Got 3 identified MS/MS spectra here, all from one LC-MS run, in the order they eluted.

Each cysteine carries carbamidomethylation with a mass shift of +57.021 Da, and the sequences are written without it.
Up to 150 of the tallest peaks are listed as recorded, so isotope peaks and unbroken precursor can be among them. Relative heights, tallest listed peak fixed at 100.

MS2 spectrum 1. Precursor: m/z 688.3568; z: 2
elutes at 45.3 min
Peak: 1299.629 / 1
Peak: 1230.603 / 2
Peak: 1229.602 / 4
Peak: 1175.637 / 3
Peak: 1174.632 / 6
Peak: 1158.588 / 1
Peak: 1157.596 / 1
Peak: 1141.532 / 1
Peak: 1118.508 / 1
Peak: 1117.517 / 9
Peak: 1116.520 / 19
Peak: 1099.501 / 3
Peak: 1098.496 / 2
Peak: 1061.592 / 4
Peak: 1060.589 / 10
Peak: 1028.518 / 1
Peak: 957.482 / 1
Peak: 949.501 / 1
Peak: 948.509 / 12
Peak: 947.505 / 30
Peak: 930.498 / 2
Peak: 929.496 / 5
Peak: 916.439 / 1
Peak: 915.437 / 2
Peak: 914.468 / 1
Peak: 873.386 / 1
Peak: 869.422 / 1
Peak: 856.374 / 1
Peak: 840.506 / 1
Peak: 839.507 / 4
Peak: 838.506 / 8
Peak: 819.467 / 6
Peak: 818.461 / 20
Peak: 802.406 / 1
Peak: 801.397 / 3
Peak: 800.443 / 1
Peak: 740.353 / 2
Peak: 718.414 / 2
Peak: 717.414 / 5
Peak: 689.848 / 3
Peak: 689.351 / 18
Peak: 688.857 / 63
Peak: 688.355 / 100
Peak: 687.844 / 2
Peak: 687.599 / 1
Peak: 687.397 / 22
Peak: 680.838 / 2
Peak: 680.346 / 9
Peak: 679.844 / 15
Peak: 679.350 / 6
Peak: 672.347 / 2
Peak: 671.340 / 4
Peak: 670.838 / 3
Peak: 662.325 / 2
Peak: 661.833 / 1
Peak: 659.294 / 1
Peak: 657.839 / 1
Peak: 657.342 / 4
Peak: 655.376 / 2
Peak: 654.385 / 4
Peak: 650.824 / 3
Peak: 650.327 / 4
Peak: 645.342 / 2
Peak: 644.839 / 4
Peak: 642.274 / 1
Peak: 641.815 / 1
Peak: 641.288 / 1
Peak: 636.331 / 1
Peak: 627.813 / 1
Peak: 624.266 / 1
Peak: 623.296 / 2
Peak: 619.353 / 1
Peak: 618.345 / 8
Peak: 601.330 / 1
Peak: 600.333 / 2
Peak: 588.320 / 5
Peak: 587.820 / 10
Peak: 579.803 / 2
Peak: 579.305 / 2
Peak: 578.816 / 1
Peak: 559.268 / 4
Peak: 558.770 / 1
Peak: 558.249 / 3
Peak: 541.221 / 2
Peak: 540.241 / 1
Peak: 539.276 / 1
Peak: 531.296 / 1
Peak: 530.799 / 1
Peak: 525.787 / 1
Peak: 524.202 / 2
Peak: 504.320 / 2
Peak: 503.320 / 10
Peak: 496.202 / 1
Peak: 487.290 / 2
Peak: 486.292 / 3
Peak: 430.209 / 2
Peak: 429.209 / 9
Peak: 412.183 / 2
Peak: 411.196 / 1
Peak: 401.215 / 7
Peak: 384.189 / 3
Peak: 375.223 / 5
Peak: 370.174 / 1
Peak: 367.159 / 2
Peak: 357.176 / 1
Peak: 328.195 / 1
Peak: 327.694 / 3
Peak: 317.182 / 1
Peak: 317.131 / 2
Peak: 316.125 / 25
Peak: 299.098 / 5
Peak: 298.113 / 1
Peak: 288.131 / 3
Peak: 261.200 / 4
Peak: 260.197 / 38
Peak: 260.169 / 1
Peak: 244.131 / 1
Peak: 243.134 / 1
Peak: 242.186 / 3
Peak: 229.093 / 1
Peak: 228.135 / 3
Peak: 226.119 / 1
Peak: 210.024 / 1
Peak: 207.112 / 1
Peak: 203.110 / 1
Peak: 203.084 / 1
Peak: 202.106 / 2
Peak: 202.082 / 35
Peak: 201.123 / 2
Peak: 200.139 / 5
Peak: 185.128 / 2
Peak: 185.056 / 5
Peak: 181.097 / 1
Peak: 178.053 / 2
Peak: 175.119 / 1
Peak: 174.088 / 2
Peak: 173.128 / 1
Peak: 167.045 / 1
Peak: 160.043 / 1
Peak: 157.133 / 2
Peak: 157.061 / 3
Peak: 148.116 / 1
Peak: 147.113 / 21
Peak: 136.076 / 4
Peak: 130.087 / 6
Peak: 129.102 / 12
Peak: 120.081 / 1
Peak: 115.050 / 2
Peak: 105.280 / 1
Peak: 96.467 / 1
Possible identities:
- SNNLETVDKDLK (high)
Elemental formula: C57H98N16O23
Source protein: ATP synthase peripheral stalk subunit OSCP, mitochondrial (WBGene00106410, A0A454XIA8)
Organism: Pristionchus pacificus
Measured neutral mass: 1374.699 Da
Order not fixed by the main ion series: none
Explained peaks: 129.102 -> y1-H2O, 130.087 -> y1-NH3, 147.113 -> y1, 148.116 -> y1 isotope, 173.128 -> internal TV-CO, 174.088 -> a2, 185.056 -> b2-NH3, 200.139 -> internal NL-CO, 201.123 -> internal TV, 202.082 -> b2, 203.084 -> b2 isotope, 228.135 -> internal NL, 229.093 -> internal NN, 242.186 -> y2-H2O, 243.134 -> internal LE, 244.131 -> internal DK, 260.197 -> y2, 261.200 -> y2 isotope, 288.131 -> a3, 298.113 -> b3-H2O, 299.098 -> b3-NH3, 316.125 -> b3, 317.131 -> b3 isotope, 357.176 -> internal NLE, 375.223 -> y3, 401.215 -> a4, 411.196 -> b4-H2O, 412.183 -> b4-NH3, 429.209 -> b4, 430.209 -> b4 isotope, 486.292 -> y4-NH3, 503.320 -> y4, 504.320 -> y4 isotope, 530.799 -> y9++, 531.296 -> y9++ isotope, 540.241 -> b5-H2O, 541.221 -> b5-NH3, 558.249 -> b5, 578.816 -> y10-H2O++, 579.305 -> y10-NH3++, 579.803 -> y10-NH3++ isotope, 587.820 -> y10++, 588.320 -> y10++ isotope, 600.333 -> y5-H2O, 618.345 -> y5, 619.353 -> y5 isotope, 636.331 -> y11-NH3++, 641.288 -> b6-H2O, 642.274 -> b6-NH3, 644.839 -> y11++, 645.342 -> y11++ isotope, 659.294 -> b6, 679.350 -> p-H2O++, 679.844 -> p-NH3++, 680.346 -> p-NH3++ isotope, 688.355 -> p++, 688.857 -> p++ isotope, 717.414 -> y6, 718.414 -> y6 isotope, 740.353 -> b7-H2O, 818.461 -> y7, 819.467 -> y7 isotope, 856.374 -> b8-NH3, 929.496 -> y8-H2O, 930.498 -> y8-H2O isotope, 947.505 -> y8, 948.509 -> y8 isotope, 1060.589 -> y9, 1061.592 -> y9 isotope, 1098.496 -> b10-H2O, 1116.520 -> b10, 1117.517 -> b10 isotope, 1157.596 -> y10-NH3, 1174.632 -> y10, 1175.637 -> y10 isotope, 1229.602 -> b11, 1230.603 -> b11 isotope

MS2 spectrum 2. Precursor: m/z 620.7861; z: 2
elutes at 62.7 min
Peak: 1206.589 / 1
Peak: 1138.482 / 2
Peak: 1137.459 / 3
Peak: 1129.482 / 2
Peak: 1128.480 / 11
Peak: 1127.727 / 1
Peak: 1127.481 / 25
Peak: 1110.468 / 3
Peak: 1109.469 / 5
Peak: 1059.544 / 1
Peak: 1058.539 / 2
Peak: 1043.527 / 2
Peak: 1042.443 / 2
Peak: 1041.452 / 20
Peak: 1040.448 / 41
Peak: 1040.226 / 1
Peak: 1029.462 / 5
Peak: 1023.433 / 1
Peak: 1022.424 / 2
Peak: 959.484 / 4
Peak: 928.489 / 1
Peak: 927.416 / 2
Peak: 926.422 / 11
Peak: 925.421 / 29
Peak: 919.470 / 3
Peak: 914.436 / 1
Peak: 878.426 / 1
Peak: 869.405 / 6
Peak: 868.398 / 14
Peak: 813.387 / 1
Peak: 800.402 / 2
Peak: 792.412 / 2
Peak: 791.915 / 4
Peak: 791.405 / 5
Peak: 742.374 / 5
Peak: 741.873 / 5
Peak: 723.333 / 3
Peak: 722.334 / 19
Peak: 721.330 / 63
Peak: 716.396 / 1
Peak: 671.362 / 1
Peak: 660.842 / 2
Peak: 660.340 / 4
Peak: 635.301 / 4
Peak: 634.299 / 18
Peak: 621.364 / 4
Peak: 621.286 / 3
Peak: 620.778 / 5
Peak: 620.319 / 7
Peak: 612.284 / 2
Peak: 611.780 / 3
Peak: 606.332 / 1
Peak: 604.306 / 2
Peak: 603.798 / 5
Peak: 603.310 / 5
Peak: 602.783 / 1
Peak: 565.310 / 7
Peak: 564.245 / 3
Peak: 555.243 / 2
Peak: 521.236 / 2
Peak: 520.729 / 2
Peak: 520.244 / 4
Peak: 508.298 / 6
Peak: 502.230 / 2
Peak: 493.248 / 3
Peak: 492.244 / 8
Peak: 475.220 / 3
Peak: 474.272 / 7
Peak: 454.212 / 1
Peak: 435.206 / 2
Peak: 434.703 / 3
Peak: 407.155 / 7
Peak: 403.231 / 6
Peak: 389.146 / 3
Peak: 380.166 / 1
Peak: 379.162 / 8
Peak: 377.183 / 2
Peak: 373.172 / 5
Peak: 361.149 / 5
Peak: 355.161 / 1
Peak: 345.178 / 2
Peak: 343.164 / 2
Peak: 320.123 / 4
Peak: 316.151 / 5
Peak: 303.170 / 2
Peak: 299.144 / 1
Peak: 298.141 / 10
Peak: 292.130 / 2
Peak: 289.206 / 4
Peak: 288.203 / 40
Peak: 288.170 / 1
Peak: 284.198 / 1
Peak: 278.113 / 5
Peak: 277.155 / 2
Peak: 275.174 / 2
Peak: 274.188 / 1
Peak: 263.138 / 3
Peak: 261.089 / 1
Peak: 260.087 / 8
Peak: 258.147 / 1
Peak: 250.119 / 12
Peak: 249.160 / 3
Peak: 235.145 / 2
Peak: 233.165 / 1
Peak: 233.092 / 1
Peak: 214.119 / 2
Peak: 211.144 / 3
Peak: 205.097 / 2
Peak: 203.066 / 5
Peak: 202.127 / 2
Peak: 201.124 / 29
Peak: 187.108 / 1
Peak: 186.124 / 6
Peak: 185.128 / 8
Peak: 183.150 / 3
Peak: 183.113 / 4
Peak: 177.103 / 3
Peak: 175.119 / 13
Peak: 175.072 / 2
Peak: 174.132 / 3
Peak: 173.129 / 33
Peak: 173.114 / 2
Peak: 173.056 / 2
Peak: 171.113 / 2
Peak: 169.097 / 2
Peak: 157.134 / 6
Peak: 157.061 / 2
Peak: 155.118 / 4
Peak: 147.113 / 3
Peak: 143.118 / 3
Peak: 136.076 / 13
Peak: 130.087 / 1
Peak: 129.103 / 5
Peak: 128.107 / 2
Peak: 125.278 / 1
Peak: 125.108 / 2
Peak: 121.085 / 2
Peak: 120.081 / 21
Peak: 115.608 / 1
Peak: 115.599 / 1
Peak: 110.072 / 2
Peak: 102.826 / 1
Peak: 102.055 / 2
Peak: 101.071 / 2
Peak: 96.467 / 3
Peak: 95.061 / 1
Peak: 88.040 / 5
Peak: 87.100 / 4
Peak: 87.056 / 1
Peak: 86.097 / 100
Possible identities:
- LSDGFSCADLR (high)
Elemental formula: C51H81N15O19S
Source protein: Rpt-4 (WBGene00099653, A0A2A6B3R5)
Organism: Pristionchus pacificus
Measured neutral mass: 1239.558 Da
Order not fixed by the main ion series: none
Explained peaks: 86.097 -> immonium L/I, 87.100 -> immonium L/I isotope, 88.040 -> immonium D, 120.081 -> immonium F, 121.085 -> immonium F isotope, 173.056 -> internal DG, 173.129 -> a2, 174.132 -> a2 isotope, 175.072 -> internal SD-CO, 175.119 -> y1, 177.103 -> internal GF-CO, 183.113 -> b2-H2O, 201.124 -> b2, 202.127 -> b2 isotope, 203.066 -> internal SD, 205.097 -> internal GF, 260.087 -> internal SDG, 261.089 -> internal SDG isotope, 288.203 -> y2, 289.206 -> y2 isotope, 292.130 -> internal GFS, 298.141 -> b3-H2O, 299.144 -> b3-H2O isotope, 316.151 -> b3, 320.123 -> internal DGF, 345.178 -> a4, 355.161 -> b4-H2O, 373.172 -> b4, 403.231 -> y3, 407.155 -> internal SDGF, 434.703 -> y7++, 435.206 -> y7++ isotope, 454.212 -> y8-H2O++, 474.272 -> y4, 492.244 -> a5, 493.248 -> a5 isotope, 502.230 -> b5-H2O, 520.244 -> b5, 520.729 -> y9++, 555.243 -> y10-H2O++, 564.245 -> y10++, 611.780 -> p-H2O++, 612.284 -> p-H2O++ isotope, 634.299 -> y5, 635.301 -> y5 isotope, 721.330 -> y6, 722.334 -> y6 isotope, 723.333 -> y6 2nd isotope, 868.398 -> y7, 869.405 -> y7 isotope, 925.421 -> y8, 926.422 -> y8 isotope, 1040.448 -> y9, 1041.452 -> y9 isotope, 1109.469 -> y10-H2O, 1110.468 -> y10-H2O isotope, 1127.481 -> y10, 1128.480 -> y10 isotope, 1129.482 -> y10 2nd isotope

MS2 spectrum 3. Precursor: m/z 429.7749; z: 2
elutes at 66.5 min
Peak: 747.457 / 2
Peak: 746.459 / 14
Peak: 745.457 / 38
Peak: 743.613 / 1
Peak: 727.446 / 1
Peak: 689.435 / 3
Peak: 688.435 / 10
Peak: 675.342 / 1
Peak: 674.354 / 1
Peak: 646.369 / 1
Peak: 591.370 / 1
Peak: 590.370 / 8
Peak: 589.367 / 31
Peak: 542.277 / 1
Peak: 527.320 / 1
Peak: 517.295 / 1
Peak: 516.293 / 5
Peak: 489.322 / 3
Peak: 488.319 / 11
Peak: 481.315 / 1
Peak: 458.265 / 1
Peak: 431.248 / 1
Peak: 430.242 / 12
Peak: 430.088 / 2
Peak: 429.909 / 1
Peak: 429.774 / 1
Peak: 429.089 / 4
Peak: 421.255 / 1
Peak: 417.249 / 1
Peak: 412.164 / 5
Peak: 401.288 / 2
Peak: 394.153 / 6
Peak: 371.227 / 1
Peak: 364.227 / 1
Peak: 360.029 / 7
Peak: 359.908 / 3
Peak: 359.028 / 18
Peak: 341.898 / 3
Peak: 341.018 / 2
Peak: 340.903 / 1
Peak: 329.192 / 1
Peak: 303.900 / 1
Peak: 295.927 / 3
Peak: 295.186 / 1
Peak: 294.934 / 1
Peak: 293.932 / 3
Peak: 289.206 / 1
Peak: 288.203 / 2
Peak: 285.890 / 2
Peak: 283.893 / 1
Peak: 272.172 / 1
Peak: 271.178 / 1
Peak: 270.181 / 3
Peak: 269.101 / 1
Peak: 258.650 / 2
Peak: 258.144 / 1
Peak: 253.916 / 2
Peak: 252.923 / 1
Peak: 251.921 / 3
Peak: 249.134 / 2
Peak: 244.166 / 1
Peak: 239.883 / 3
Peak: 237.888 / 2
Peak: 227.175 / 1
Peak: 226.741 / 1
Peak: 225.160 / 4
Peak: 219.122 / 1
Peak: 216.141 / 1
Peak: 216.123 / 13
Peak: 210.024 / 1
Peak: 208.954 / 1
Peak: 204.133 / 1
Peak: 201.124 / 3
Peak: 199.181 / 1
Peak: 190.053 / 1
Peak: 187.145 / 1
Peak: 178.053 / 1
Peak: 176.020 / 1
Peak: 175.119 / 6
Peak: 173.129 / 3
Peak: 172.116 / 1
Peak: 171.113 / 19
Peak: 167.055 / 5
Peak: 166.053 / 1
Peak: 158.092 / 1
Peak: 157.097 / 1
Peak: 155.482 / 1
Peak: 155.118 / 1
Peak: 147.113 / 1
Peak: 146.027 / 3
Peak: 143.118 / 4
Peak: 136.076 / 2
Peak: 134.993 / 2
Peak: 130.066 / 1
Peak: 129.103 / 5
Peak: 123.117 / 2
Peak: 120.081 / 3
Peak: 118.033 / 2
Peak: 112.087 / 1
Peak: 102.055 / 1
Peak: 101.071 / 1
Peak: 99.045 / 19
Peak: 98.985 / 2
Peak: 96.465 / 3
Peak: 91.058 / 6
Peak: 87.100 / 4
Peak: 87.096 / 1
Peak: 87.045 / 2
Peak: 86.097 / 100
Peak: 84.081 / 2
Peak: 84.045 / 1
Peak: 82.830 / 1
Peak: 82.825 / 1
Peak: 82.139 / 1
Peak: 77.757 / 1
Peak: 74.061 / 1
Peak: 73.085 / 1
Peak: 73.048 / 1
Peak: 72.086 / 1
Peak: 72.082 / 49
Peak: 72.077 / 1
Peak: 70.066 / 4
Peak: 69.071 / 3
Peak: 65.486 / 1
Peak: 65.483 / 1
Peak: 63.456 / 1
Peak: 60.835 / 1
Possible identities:
- IGVTSIIR (high)
Elemental formula: C38H71N11O11
Source protein: HLH domain-containing protein (WBGene00278326, A0A2A6BZC3)
Organism: Pristionchus pacificus
Measured neutral mass: 857.535 Da
Order not fixed by the main ion series: none
Explained peaks: 72.082 -> immonium V, 73.085 -> immonium V isotope, 74.061 -> immonium T, 86.097 -> immonium L/I, 87.100 -> immonium L/I isotope, 112.087 -> immonium R-NH3, 129.103 -> internal GV-CO, 143.118 -> a2, 157.097 -> internal GV, 158.092 -> y1-NH3, 171.113 -> b2, 172.116 -> b2 isotope, 173.129 -> internal VT-CO, 175.119 -> y1, 199.181 -> internal II-CO, 201.124 -> internal VT, 227.175 -> internal II, 258.144 -> internal GVT, 270.181 -> b3, 271.178 -> y2-NH3, 288.203 -> y2, 289.206 -> y2 isotope, 295.186 -> y5++, 364.227 -> y7-H2O++, 371.227 -> b4, 401.288 -> y3, 429.774 -> p++, 458.265 -> b5, 488.319 -> y4, 489.322 -> y4 isotope, 589.367 -> y5, 590.370 -> y5 isotope, 591.370 -> y5 2nd isotope, 688.435 -> y6, 689.435 -> y6 isotope, 727.446 -> y7-H2O, 745.457 -> y7, 746.459 -> y7 isotope, 747.457 -> y7 2nd isotope

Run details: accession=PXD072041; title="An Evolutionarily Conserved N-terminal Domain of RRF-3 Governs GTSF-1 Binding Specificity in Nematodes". Species in the dataset: Caenorhabditis briggsae and Pristionchus pacificus. Sample conditions: material: whole animals (gravid adults); genotype: wild type; treatment: IgG control (rabbit IgG); time: adult; extract: immunoprecipitation. The digesting enzyme was trypsin. Which instrument and fragmentation? Q Exactive Plus and HCD.